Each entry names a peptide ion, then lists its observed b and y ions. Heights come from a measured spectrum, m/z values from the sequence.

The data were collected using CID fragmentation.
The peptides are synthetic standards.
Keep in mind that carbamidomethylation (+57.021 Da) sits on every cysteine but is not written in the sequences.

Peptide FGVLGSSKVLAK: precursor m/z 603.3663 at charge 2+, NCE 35
205.10(13)[b2] 304.17(31)[b3] 395.25(2)[y8^2] 417.25(7)[b4] 430.30(1)[y4] 451.79(26)[y9^2]
474.27(3)[b5] 501.32(21)[y10^2] 530.31(19)[b11^2] 558.40(4)[y5] 561.30(1)[b6] 645.43(9)[y6]
732.46(17)[y7] 789.48(100)[y8] 902.57(43)[y9] 1001.64(3)[y10] 1058.66(2)[y11] 1059.62(4)[b11]

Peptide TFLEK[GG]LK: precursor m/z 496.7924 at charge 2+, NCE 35
147.11(1)[y1] 249.12(35)[b2] 260.20(4)[y2] 362.21(8)[b3] 372.73(7)[y5^2] 446.27(6)[y6^2]
502.33(7)[y3] 631.38(33)[y4] 733.39(5)[b5] 744.46(100)[y5] 846.47(7)[b6]

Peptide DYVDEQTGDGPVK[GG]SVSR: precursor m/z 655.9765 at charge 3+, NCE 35
262.15(2)[y2] 279.10(34)[b2] 345.70(5)[y5^2] 361.22(2)[y3] 378.17(15)[b3] 443.76(7)[y7^2]
448.25(11)[y4] 472.27(18)[y8^2] 493.19(4)[b4] 529.78(3)[y9^2] 558.29(17)[y10^2] 608.82(21)[y11^2]
622.24(6)[b5] 672.85(10)[y12^2] 690.39(3)[y5] 737.37(23)[y13^2] 750.29(5)[b6] 759.84(4)[b13^2]
794.88(100)[y14^2] 803.35(1)[b14^2] 844.42(98)[y15^2] 851.34(4)[b7] 852.89(2)[b15^2] 943.53(4)[y8]
1023.39(3)[b9] 1276.53(1)[b12]

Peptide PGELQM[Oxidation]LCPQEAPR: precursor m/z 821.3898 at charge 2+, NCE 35
272.17(9)[y2] 284.12(10)[b3] 343.21(18)[y3] 397.21(17)[b4] 472.25(7)[y4] 525.27(14)[b5]
559.26(1)[y9^2] 600.31(4)[y5] 623.29(2)[y10^2] 672.30(9)[b6] 679.83(4)[y11^2] 697.36(100)[y6]
744.35(3)[y12^2] 772.86(6)[y13^2] 785.39(31)[b7] 857.39(70)[y7] 945.42(30)[b8] 970.48(41)[y8]
1042.47(2)[b9] 1117.51(31)[y9] 1170.53(5)[b10] 1245.57(22)[y10] 1299.57(17)[b11] 1358.66(7)[y11]
1370.61(13)[b12] 1467.66(2)[b13]

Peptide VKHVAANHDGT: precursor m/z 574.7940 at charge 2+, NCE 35
228.17(11)[b2] 365.23(4)[b3] 429.17(9)[y4] 461.21(45)[y9^2] 464.30(18)[b4] 486.75(27)[b9^2]
515.26(100)[b10^2] 525.26(9)[y10^2] 535.34(17)[b5] 543.22(36)[y5] 606.37(7)[b6] 614.25(11)[y6]
685.29(35)[y7] 720.42(5)[b7] 784.36(20)[y8] 857.47(5)[b8] 921.42(36)[y9]

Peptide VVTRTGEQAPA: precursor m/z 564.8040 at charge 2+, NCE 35
187.11(23)[y2] 199.14(1)[b2] 258.14(6)[y3] 386.20(2)[y4] 436.24(1)[b8^2] 456.29(3)[b4]
465.74(3)[y9^2] 471.75(14)[b9^2] 515.25(2)[y5] 520.28(14)[b10^2] 557.34(2)[b5] 614.36(1)[b6]
673.32(3)[y7] 743.40(5)[b7] 829.42(2)[y8] 871.46(11)[b8] 930.46(7)[y9] 942.50(100)[b9]

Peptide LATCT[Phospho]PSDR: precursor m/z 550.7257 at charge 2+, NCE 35
175.12(4)[y1] 185.13(5)[b2] 286.18(5)[b3] 290.15(2)[y2] 377.18(3)[y3] 408.14(4)[y6^2]
446.21(3)[b4] 458.67(100)[y7^2] 474.23(32)[y4] 494.18(13)[y8^2] 627.22(2)[b5] 655.24(6)[y5]
724.27(1)[b6] 815.28(9)[y6] 916.32(17)[y7] 926.33(3)[b8] 987.36(2)[y8]

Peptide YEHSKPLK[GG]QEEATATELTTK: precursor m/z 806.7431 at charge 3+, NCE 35
248.16(2)[y2] 293.11(2)[b2] 349.21(10)[y3] 382.21(5)[y7^2] 430.17(29)[b3] 462.29(20)[y4]
517.20(20)[b4] 532.78(2)[y10^2] 549.29(27)[b8^2] 591.33(15)[y5] 613.32(32)[b9^2] 645.30(27)[b5]
661.33(7)[y12^2] 677.84(56)[b10^2] 692.38(49)[y6] 742.35(78)[b6] 763.42(68)[y7] 777.88(41)[b12^2]
782.40(29)[y13^2] 828.40(22)[b13^2] 838.94(7)[y14^2] 855.44(27)[b7] 863.92(12)[b14^2] 864.47(100)[y8]
887.47(73)[y15^2] 914.45(12)[b15^2] 935.50(78)[y9] 951.51(34)[y16^2] 978.97(27)[b16^2] 995.03(100)[y17^2]
1035.51(20)[b17^2] 1063.56(59)[y18^2] 1064.55(68)[y10] 1086.03(20)[b18^2] 1097.57(17)[b8] 1128.08(10)[y19^2]
1136.56(12)[b19^2] 1193.59(37)[y11] 1321.65(17)[y12]

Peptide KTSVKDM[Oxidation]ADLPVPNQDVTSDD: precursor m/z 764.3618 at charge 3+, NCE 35
437.15(2)[y4] 496.74(2)[b9^2] 544.35(1)[b5] 553.28(7)[b10^2] 651.25(100)[y6] 699.87(2)[b13^2]
756.89(3)[b14^2] 820.92(4)[b15^2] 878.43(2)[b16^2] 927.97(9)[b17^2] 978.49(4)[b18^2] 990.40(44)[y9]
992.47(5)[b9] 1022.01(2)[b19^2] 1079.52(1)[b20^2] 1186.52(3)[y11]